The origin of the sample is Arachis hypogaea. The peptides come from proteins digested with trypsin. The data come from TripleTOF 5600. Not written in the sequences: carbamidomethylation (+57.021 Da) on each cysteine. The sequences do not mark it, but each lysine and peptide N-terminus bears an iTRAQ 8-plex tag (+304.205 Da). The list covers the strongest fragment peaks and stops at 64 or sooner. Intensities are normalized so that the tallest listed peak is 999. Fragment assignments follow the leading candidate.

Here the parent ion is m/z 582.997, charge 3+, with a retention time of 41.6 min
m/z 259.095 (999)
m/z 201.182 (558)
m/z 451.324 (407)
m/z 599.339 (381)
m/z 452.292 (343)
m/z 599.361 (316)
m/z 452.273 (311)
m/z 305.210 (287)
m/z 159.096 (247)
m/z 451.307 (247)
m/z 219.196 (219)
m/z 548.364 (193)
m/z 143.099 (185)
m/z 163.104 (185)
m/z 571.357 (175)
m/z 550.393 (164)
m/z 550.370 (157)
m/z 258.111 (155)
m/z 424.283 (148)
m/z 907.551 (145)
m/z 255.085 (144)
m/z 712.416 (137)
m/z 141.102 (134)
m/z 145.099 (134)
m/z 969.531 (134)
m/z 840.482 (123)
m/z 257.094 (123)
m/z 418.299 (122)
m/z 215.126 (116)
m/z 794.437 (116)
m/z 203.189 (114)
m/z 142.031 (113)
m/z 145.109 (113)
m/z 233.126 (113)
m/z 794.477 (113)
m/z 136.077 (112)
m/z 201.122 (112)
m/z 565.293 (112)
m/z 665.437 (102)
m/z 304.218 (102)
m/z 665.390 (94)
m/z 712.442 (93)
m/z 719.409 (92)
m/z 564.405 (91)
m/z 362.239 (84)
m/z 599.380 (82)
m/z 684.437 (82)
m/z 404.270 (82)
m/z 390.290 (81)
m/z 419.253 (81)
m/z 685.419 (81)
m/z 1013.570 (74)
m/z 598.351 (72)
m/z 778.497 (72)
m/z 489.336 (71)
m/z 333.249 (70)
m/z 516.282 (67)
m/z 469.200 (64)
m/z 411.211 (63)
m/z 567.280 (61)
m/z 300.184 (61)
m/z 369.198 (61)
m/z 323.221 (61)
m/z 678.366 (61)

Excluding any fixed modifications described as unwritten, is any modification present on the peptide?
None to report.

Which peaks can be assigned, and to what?
y1 451.324, y2 550.393, y4 778.497, y5 907.551, b1 452.273, b2 599.339, b3 712.442, b4 840.482, b5 969.531, a1 424.283, a2 571.357, a3 684.437

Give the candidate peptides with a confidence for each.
{"FFLQELDVK": 0.99}

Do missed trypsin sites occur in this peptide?
It has none.

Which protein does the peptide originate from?
NADPH-dependent 1-acyldihydroxyacetone phosphate reductase (Ahy_A10g050149, A0A445B8Q0), residues 57 to 65 (other genes whose proteins hold it: 1).